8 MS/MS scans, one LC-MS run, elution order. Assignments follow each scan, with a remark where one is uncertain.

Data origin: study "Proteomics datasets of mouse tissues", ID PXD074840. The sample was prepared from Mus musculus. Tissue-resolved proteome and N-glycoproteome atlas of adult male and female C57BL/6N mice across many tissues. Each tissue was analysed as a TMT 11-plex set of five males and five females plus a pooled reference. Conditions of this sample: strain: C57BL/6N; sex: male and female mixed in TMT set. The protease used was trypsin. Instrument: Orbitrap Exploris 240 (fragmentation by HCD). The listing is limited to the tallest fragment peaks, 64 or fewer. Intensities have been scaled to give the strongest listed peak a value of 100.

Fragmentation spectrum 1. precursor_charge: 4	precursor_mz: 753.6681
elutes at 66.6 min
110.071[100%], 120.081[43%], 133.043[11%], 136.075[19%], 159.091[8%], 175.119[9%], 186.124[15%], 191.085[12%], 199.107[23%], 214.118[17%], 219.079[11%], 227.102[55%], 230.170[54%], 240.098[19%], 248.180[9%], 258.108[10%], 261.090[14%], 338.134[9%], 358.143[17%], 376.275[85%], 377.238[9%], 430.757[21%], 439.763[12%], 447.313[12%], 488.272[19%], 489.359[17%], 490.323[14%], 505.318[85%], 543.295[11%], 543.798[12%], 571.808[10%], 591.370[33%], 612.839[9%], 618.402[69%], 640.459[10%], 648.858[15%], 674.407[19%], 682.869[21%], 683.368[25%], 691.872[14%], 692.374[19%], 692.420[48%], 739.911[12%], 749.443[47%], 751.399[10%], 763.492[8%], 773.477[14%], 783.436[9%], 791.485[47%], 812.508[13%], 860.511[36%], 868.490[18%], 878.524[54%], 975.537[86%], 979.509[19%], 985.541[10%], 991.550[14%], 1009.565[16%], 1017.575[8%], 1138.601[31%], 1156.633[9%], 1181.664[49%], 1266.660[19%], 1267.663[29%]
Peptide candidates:
  [+229.1629]-ITFC[+57.0215]IDPSLGLNEEQK[+229.1629]GFQK[+229.1629] | 80%
  something else | 20%
Interpreted peaks:
110.071[100%] = none, 120.081[43%] = immonium F, 133.043[11%] = immonium C(cam), 136.075[19%] = none, 159.091[8%] = none, 175.119[9%] = none, 186.124[15%] = none, 191.085[12%] = none, 199.107[23%] = none, 214.118[17%] = none, 219.079[11%] = none, 227.102[55%] = none, 230.170[54%] = tag ion, 240.098[19%] = none, 248.180[9%] = none, 258.108[10%] = none, 261.090[14%] = none, 338.134[9%] = none, 358.143[17%] = none, 376.275[85%] = y_1, 377.238[9%] = none, 430.757[21%] = none, 439.763[12%] = none, 447.313[12%] = none, 488.272[19%] = none, 489.359[17%] = none, 490.323[14%] = none, 505.318[85%] = none, 543.295[11%] = none, 543.798[12%] = none, 571.808[10%] = none, 591.370[33%] = b_3, 612.839[9%] = none, 618.402[69%] = none, 640.459[10%] = none, 648.858[15%] = none, 674.407[19%] = none, 682.869[21%] = none, 683.368[25%] = none, 691.872[14%] = none, 692.374[19%] = none, 692.420[48%] = none, 739.911[12%] = none, 749.443[47%] = none, 751.399[10%] = b_4, 763.492[8%] = none, 773.477[14%] = none, 783.436[9%] = y_9 2+, 791.485[47%] = none, 812.508[13%] = none, 860.511[36%] = none, 868.490[18%] = y_11 2+, 878.524[54%] = none, 975.537[86%] = none, 979.509[19%] = b_6, 985.541[10%] = none, 991.550[14%] = none, 1009.565[16%] = none, 1017.575[8%] = none, 1138.601[31%] = none, 1156.633[9%] = none, 1181.664[49%] = none, 1266.660[19%] = none, 1267.663[29%] = none

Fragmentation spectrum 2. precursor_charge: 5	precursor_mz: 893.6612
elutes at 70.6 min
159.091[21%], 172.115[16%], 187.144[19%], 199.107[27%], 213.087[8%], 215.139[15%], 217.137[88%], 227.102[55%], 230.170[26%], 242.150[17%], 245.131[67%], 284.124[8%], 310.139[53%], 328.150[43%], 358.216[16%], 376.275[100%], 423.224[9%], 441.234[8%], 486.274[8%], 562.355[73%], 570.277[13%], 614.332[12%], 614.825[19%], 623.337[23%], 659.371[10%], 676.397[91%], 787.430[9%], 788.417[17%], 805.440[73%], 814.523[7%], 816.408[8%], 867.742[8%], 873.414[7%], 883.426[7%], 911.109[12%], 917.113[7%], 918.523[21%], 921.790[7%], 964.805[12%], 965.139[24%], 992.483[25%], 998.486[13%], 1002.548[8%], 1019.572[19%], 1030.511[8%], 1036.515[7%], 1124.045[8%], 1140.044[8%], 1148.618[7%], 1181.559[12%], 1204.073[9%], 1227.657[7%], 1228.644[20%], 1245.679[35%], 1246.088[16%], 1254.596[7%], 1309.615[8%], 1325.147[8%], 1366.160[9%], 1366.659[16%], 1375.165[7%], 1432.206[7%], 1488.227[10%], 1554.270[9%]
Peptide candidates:
  MLLQQDLSSYK[+229.1629]FPHLHSC[+57.0215]FSGGETLLPETLENWK[+229.1629] | 90%
Error: -0.1 ppm
Intensity explained: 78%
Interpreted peaks:
159.091[21%] = immonium W, 172.115[16%] = none, 187.144[19%] = internal TL-CO, 199.107[27%] = internal PE-CO, 213.087[8%] = none, 215.139[15%] = internal TL, 217.137[88%] = a_2, 227.102[55%] = internal PE, 230.170[26%] = tag ion, 242.150[17%] = internal LQ, 245.131[67%] = b_2, 284.124[8%] = none, 310.139[53%] = internal PET-H2O, 328.150[43%] = internal PET, 358.216[16%] = b_3, 376.275[100%] = y_1, 423.224[9%] = none, 441.234[8%] = internal LPET, 486.274[8%] = b_4, 562.355[73%] = y_2, 570.277[13%] = internal PETLE, 614.332[12%] = b_5, 614.825[19%] = y_8-NH3 2+, 623.337[23%] = y_8 2+, 659.371[10%] = y_3-NH3, 676.397[91%] = y_3, 787.430[9%] = y_4-H2O, 788.417[17%] = y_4-NH3, 805.440[73%] = y_4, 814.523[7%] = none, 816.408[8%] = none, 867.742[8%] = none, 873.414[7%] = none, 883.426[7%] = none, 911.109[12%] = none, 917.113[7%] = none, 918.523[21%] = y_5, 921.790[7%] = b_22 3+, 964.805[12%] = b_23 3+, 965.139[24%] = b_23 3+ M+1, 992.483[25%] = none, 998.486[13%] = b_24 3+, 1002.548[8%] = y_6-NH3, 1019.572[19%] = y_6, 1030.511[8%] = none, 1036.515[7%] = none, 1124.045[8%] = none, 1140.044[8%] = none, 1148.618[7%] = y_7, 1181.559[12%] = none, 1204.073[9%] = none, 1227.657[7%] = y_8-H2O, 1228.644[20%] = y_8-NH3, 1245.679[35%] = none, 1246.088[16%] = none, 1254.596[7%] = none, 1309.615[8%] = none, 1325.147[8%] = none, 1366.160[9%] = none, 1366.659[16%] = none, 1375.165[7%] = none, 1432.206[7%] = none, 1488.227[10%] = b_24-H2O 2+, 1554.270[9%] = none

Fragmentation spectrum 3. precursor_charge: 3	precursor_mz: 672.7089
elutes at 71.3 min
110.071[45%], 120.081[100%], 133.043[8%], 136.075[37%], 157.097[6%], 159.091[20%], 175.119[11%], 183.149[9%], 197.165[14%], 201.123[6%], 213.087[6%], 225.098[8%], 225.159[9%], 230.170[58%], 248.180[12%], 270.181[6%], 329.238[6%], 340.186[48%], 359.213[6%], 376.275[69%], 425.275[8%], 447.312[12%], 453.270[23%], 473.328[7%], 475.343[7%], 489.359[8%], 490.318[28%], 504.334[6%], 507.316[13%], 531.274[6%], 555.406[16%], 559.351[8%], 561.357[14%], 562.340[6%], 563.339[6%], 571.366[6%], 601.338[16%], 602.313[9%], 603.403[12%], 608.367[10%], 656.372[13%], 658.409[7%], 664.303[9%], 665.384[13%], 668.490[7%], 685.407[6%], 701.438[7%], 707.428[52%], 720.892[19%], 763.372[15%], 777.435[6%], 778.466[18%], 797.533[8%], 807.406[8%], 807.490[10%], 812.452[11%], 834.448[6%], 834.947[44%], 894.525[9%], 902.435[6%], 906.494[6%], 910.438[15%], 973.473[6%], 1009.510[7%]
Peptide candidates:
  SHPDVAGVFVLSGFLNK[+229.1629] | 99%
Error: +0.3 ppm
Intensity explained: 38%
Interpreted peaks:
110.071[45%] = immonium H, 120.081[100%] = immonium F, 133.043[8%] = none, 136.075[37%] = none, 157.097[6%] = none, 159.091[20%] = none, 175.119[11%] = none, 183.149[9%] = none, 197.165[14%] = none, 201.123[6%] = none, 213.087[6%] = none, 225.098[8%] = b_2, 225.159[9%] = none, 230.170[58%] = tag ion, 248.180[12%] = none, 270.181[6%] = none, 329.238[6%] = none, 340.186[48%] = none, 359.213[6%] = none, 376.275[69%] = y_1, 425.275[8%] = none, 447.312[12%] = none, 453.270[23%] = none, 473.328[7%] = none, 475.343[7%] = none, 489.359[8%] = none, 490.318[28%] = y_2, 504.334[6%] = none, 507.316[13%] = none, 531.274[6%] = none, 555.406[16%] = none, 559.351[8%] = none, 561.357[14%] = none, 562.340[6%] = none, 563.339[6%] = none, 571.366[6%] = none, 601.338[16%] = none, 602.313[9%] = none, 603.403[12%] = y_3, 608.367[10%] = none, 656.372[13%] = none, 658.409[7%] = none, 664.303[9%] = b_7, 665.384[13%] = none, 668.490[7%] = none, 685.407[6%] = none, 701.438[7%] = none, 707.428[52%] = none, 720.892[19%] = none, 763.372[15%] = b_8, 777.435[6%] = none, 778.466[18%] = none, 797.533[8%] = none, 807.406[8%] = none, 807.490[10%] = y_5, 812.452[11%] = none, 834.448[6%] = none, 834.947[44%] = none, 894.525[9%] = y_6, 902.435[6%] = none, 906.494[6%] = none, 910.438[15%] = b_9, 973.473[6%] = none, 1009.510[7%] = b_10

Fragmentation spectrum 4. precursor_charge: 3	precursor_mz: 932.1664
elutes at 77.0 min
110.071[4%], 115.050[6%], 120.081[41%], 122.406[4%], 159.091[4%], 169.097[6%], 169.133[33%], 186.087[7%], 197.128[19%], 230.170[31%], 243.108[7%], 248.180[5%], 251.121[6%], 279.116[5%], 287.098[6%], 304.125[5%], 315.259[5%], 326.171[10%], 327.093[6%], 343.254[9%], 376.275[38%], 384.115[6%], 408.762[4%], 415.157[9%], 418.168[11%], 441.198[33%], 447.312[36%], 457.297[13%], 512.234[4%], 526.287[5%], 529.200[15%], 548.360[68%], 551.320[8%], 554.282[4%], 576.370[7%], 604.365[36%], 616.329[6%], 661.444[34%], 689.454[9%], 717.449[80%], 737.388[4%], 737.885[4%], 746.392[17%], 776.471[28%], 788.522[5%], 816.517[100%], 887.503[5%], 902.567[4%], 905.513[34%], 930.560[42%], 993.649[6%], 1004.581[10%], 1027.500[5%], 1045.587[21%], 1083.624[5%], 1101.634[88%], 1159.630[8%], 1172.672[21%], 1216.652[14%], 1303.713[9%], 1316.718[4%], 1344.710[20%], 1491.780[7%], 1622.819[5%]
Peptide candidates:
  [+229.1629]-INFLVNN[+0.9840]GGGQFMAPVEDITAK[+229.1629] | 99%
Error: -0.1 ppm
Intensity explained: 89%
Interpreted peaks:
110.071[4%] = none, 115.050[6%] = internal GG, 120.081[41%] = immonium F, 122.406[4%] = none, 159.091[4%] = none, 169.097[6%] = internal AP, 169.133[33%] = internal PV-CO, 186.087[7%] = internal GQ, 197.128[19%] = internal PV, 230.170[31%] = tag ion, 243.108[7%] = internal GGQ, 248.180[5%] = none, 251.121[6%] = internal FM-CO, 279.116[5%] = internal FM, 287.098[6%] = internal NN[+0.9840]G, 304.125[5%] = none, 315.259[5%] = a_1, 326.171[10%] = internal PVE, 327.093[6%] = none, 343.254[9%] = b_1, 376.275[38%] = y_1, 384.115[6%] = none, 408.762[4%] = none, 415.157[9%] = none, 418.168[11%] = none, 441.198[33%] = internal PVED, 447.312[36%] = y_2, 457.297[13%] = b_2, 512.234[4%] = none, 526.287[5%] = none, 529.200[15%] = none, 548.360[68%] = y_3, 551.320[8%] = y_8 2+, 554.282[4%] = internal PVEDI, 576.370[7%] = a_3, 604.365[36%] = b_3, 616.329[6%] = none, 661.444[34%] = y_4, 689.454[9%] = a_4, 717.449[80%] = b_4, 737.388[4%] = none, 737.885[4%] = none, 746.392[17%] = none, 776.471[28%] = y_5, 788.522[5%] = a_5, 816.517[100%] = b_5, 887.503[5%] = y_6-H2O, 902.567[4%] = a_6, 905.513[34%] = y_6, 930.560[42%] = b_6, 993.649[6%] = none, 1004.581[10%] = y_7, 1027.500[5%] = none, 1045.587[21%] = b_7, 1083.624[5%] = y_8-H2O, 1101.634[88%] = y_8, 1159.630[8%] = b_9, 1172.672[21%] = y_9, 1216.652[14%] = b_10, 1303.713[9%] = y_10, 1316.718[4%] = a_11, 1344.710[20%] = b_11, 1491.780[7%] = b_12, 1622.819[5%] = b_13

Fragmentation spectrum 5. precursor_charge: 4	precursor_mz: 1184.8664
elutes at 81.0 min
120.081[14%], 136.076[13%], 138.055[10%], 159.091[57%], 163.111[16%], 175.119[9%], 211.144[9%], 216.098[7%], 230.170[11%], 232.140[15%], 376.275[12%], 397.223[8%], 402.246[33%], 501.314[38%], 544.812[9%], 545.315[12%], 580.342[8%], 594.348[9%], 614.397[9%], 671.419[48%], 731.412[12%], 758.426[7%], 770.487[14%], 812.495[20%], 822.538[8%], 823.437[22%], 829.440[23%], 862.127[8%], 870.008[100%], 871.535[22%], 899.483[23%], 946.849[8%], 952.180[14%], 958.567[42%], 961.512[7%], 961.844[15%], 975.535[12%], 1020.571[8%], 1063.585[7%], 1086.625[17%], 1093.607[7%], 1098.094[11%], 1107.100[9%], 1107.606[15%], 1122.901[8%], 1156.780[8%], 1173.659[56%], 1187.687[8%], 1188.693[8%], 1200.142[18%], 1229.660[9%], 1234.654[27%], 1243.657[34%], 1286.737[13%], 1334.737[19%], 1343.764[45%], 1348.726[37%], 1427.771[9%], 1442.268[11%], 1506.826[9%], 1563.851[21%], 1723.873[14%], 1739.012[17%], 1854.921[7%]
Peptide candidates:
  [+229.1629]-RLPEAIEEVK[+229.1629]N[+0.9840]GGWSSWSPLWMC[+57.0215]GYGLSQSTVGIVGLGR | 99%
Error: +1.4 ppm
Intensity explained: 77%
Interpreted peaks:
120.081[14%] = none, 136.076[13%] = immonium Y, 138.055[10%] = none, 159.091[57%] = immonium W, 163.111[16%] = none, 175.119[9%] = y_1, 211.144[9%] = internal LP, 216.098[7%] = internal SQ, 230.170[11%] = tag ion, 232.140[15%] = y_2, 376.275[12%] = none, 397.223[8%] = internal PLW, 402.246[33%] = y_4, 501.314[38%] = y_5, 544.812[9%] = none, 545.315[12%] = none, 580.342[8%] = b_11 3+, 594.348[9%] = none, 614.397[9%] = y_6, 671.419[48%] = y_7, 731.412[12%] = none, 758.426[7%] = none, 770.487[14%] = y_8, 812.495[20%] = b_10 2+, 822.538[8%] = none, 823.437[22%] = none, 829.440[23%] = b_18 3+, 862.127[8%] = none, 870.008[100%] = b_11 2+, 871.535[22%] = y_9, 899.483[23%] = b_20 3+, 946.849[8%] = none, 952.180[14%] = none, 958.567[42%] = y_10, 961.512[7%] = b_21 3+, 961.844[15%] = b_21 3+ M+1, 975.535[12%] = none, 1020.571[8%] = none, 1063.585[7%] = b_15 2+, 1086.625[17%] = y_11, 1093.607[7%] = none, 1098.094[11%] = b_16-H2O 2+, 1107.100[9%] = b_16 2+, 1107.606[15%] = b_16 2+ M+1, 1122.901[8%] = none, 1156.780[8%] = none, 1173.659[56%] = y_12, 1187.687[8%] = none, 1188.693[8%] = none, 1200.142[18%] = b_17 2+, 1229.660[9%] = none, 1234.654[27%] = b_18-H2O 2+, 1243.657[34%] = b_18 2+, 1286.737[13%] = y_13, 1334.737[19%] = none, 1343.764[45%] = y_14, 1348.726[37%] = b_20 2+, 1427.771[9%] = none, 1442.268[11%] = none, 1506.826[9%] = y_15, 1563.851[21%] = y_16, 1723.873[14%] = y_17, 1739.012[17%] = b_11, 1854.921[7%] = y_18

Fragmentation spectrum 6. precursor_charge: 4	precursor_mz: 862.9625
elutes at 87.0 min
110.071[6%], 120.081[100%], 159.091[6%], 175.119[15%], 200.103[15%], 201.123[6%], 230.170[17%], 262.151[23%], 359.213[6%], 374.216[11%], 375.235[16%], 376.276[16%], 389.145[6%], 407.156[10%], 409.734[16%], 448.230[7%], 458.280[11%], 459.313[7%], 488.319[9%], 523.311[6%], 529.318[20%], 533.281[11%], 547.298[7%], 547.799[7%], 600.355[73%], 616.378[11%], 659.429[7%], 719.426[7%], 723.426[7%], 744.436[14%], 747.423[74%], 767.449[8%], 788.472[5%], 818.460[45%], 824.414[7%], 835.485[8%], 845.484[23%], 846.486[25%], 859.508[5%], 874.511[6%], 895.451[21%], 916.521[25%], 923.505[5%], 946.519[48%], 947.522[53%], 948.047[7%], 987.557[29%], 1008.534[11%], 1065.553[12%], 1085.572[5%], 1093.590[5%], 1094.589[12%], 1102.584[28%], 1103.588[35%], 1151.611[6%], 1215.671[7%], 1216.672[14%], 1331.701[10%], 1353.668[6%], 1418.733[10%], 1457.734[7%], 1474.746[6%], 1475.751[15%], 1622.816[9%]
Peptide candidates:
  NPPVNSLSLEC[+57.0215]LTEFTISLEK[+229.1629]LENDK[+229.1629] | 60%
  something else | 40%
Interpreted peaks:
110.071[6%] = none, 120.081[100%] = immonium F, 159.091[6%] = none, 175.119[15%] = none, 200.103[15%] = none, 201.123[6%] = none, 230.170[17%] = tag ion, 262.151[23%] = none, 359.213[6%] = none, 374.216[11%] = none, 375.235[16%] = none, 376.276[16%] = y_1, 389.145[6%] = none, 407.156[10%] = none, 409.734[16%] = none, 448.230[7%] = none, 458.280[11%] = none, 459.313[7%] = none, 488.319[9%] = none, 523.311[6%] = none, 529.318[20%] = none, 533.281[11%] = none, 547.298[7%] = none, 547.799[7%] = none, 600.355[73%] = none, 616.378[11%] = none, 659.429[7%] = none, 719.426[7%] = none, 723.426[7%] = none, 744.436[14%] = none, 747.423[74%] = none, 767.449[8%] = y_9 2+, 788.472[5%] = none, 818.460[45%] = none, 824.414[7%] = none, 835.485[8%] = none, 845.484[23%] = none, 846.486[25%] = none, 859.508[5%] = none, 874.511[6%] = y_11 2+, 895.451[21%] = none, 916.521[25%] = none, 923.505[5%] = none, 946.519[48%] = none, 947.522[53%] = y_20 3+, 948.047[7%] = y_12 2+, 987.557[29%] = none, 1008.534[11%] = none, 1065.553[12%] = none, 1085.572[5%] = none, 1093.590[5%] = none, 1094.589[12%] = none, 1102.584[28%] = none, 1103.588[35%] = none, 1151.611[6%] = none, 1215.671[7%] = none, 1216.672[14%] = none, 1331.701[10%] = none, 1353.668[6%] = none, 1418.733[10%] = none, 1457.734[7%] = none, 1474.746[6%] = none, 1475.751[15%] = none, 1622.816[9%] = none

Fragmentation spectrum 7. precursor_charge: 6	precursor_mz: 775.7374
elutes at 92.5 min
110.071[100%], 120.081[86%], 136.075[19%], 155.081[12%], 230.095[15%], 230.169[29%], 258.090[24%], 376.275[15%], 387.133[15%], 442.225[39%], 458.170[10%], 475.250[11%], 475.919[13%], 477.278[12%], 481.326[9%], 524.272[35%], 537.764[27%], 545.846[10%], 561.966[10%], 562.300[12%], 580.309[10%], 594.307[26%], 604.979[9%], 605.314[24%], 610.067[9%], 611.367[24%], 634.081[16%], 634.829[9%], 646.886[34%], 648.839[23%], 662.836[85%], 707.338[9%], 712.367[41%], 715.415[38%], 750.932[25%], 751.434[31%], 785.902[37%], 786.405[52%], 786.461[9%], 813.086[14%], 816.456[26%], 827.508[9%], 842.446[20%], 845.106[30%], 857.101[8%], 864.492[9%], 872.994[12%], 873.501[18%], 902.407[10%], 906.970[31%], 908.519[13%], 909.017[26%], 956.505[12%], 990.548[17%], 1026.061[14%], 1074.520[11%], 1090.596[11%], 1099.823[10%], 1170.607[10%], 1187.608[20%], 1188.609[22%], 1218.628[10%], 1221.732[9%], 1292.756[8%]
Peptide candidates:
  [+229.1629]-YAHLNMDLHVFIEVFGPPC[+57.0215]EAYALMAHAMEEVK[+229.1629]K[+229.1629] at M+1 | 99%
Intensity explained: 86%
Interpreted peaks:
110.071[100%] = immonium H, 120.081[86%] = immonium F, 136.075[19%] = immonium Y, 155.081[12%] = internal GP, 230.095[15%] = internal PC[+57.0215]-CO, 230.169[29%] = tag ion, 258.090[24%] = internal PC[+57.0215], 376.275[15%] = y_1, 387.133[15%] = internal PC[+57.0215]E, 442.225[39%] = b_9 3+, 458.170[10%] = internal PC[+57.0215]EA, 475.250[11%] = b_10 3+, 475.919[13%] = none, 477.278[12%] = y_8 3+, 481.326[9%] = y_4 2+, 524.272[35%] = b_11 3+, 537.764[27%] = b_7 2+, 545.846[10%] = y_5 2+, 561.966[10%] = b_12 3+, 562.300[12%] = b_12 3+ M+1, 580.309[10%] = none, 594.307[26%] = b_8 2+, 604.979[9%] = b_13 3+, 605.314[24%] = b_13 3+ M+1, 610.067[9%] = none, 611.367[24%] = y_6 2+, 634.081[16%] = none, 634.829[9%] = none, 646.886[34%] = y_7 2+, 648.839[23%] = none, 662.836[85%] = b_9 2+, 707.338[9%] = none, 712.367[41%] = b_10 2+, 715.415[38%] = y_8 2+, 750.932[25%] = y_9 2+, 751.434[31%] = y_9 2+ M+1, 785.902[37%] = b_11 2+, 786.405[52%] = b_11 2+ M+1, 786.461[9%] = none, 813.086[14%] = none, 816.456[26%] = y_10 2+, 827.508[9%] = none, 842.446[20%] = b_12 2+, 845.106[30%] = y_18 3+, 857.101[8%] = none, 864.492[9%] = y_11-NH3 2+, 872.994[12%] = y_11 2+, 873.501[18%] = y_11 2+ M+1, 902.407[10%] = none, 906.970[31%] = b_13 2+, 908.519[13%] = y_12 2+, 909.017[26%] = y_12 2+ M+1, 956.505[12%] = b_14 2+, 990.548[17%] = none, 1026.061[14%] = none, 1074.520[11%] = b_7, 1090.596[11%] = none, 1099.823[10%] = none, 1170.607[10%] = none, 1187.608[20%] = b_8, 1188.609[22%] = b_8 M+1, 1218.628[10%] = y_17 2+, 1221.732[9%] = y_6, 1292.756[8%] = y_7

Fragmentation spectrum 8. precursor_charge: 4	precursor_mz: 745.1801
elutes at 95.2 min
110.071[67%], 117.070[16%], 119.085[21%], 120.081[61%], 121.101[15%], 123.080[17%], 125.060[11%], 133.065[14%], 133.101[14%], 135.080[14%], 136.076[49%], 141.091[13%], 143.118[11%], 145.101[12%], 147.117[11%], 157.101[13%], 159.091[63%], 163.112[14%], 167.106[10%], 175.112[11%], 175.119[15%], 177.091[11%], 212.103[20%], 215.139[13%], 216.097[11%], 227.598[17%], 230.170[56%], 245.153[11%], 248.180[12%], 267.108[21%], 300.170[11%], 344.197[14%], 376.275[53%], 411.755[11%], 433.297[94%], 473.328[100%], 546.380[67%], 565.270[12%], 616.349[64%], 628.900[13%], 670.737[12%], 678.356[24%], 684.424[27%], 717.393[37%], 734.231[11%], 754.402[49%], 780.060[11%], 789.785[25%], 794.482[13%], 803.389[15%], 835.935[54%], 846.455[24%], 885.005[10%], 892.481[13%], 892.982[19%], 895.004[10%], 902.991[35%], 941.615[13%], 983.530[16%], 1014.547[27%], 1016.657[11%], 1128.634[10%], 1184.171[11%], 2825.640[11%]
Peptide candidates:
  HEANLLPMK[+229.1629]EDLALWLTNLLGK[+229.1629] | 90%
Error: +1.2 ppm
Intensity explained: 33%
Interpreted peaks:
110.071[67%] = immonium H, 117.070[16%] = none, 119.085[21%] = none, 120.081[61%] = none, 121.101[15%] = none, 123.080[17%] = none, 125.060[11%] = none, 133.065[14%] = none, 133.101[14%] = none, 135.080[14%] = none, 136.076[49%] = none, 141.091[13%] = none, 143.118[11%] = none, 145.101[12%] = none, 147.117[11%] = none, 157.101[13%] = none, 159.091[63%] = immonium W, 163.112[14%] = none, 167.106[10%] = none, 175.112[11%] = none, 175.119[15%] = none, 177.091[11%] = none, 212.103[20%] = none, 215.139[13%] = none, 216.097[11%] = none, 227.598[17%] = none, 230.170[56%] = tag ion, 245.153[11%] = none, 248.180[12%] = none, 267.108[21%] = b_2, 300.170[11%] = none, 344.197[14%] = none, 376.275[53%] = y_1, 411.755[11%] = none, 433.297[94%] = y_2, 473.328[100%] = none, 546.380[67%] = y_3, 565.270[12%] = b_5, 616.349[64%] = none, 628.900[13%] = none, 670.737[12%] = none, 678.356[24%] = b_6, 684.424[27%] = none, 717.393[37%] = none, 734.231[11%] = none, 754.402[49%] = none, 780.060[11%] = none, 789.785[25%] = none, 794.482[13%] = none, 803.389[15%] = none, 835.935[54%] = none, 846.455[24%] = b_13 2+, 885.005[10%] = none, 892.481[13%] = none, 892.982[19%] = none, 895.004[10%] = none, 902.991[35%] = b_14 2+, 941.615[13%] = none, 983.530[16%] = none, 1014.547[27%] = none, 1016.657[11%] = none, 1128.634[10%] = none, 1184.171[11%] = none, 2825.640[11%] = none